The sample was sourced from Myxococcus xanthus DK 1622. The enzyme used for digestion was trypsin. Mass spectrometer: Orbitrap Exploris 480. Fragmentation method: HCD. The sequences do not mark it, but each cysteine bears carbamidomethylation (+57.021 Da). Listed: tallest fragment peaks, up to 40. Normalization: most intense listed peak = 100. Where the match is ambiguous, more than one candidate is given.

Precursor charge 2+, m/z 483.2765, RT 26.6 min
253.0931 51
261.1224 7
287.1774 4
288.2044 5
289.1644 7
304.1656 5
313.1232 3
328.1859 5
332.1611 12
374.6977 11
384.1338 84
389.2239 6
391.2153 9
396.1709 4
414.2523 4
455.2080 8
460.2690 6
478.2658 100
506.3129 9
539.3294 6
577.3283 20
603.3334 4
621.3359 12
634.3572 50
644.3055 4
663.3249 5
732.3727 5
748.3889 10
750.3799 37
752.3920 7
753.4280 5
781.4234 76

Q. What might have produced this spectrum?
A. ALFGVPYAK
Confidence: 99%
Runners-up: none close

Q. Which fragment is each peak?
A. 261.1224 = int PY; 304.1656 = int FGV; 332.1611 = int PYA; 389.2239 = b4; 391.2153 = y7++; 478.2658 = y4; 577.3283 = y5; 634.3572 = y6; 748.3889 = b7; 781.4234 = y7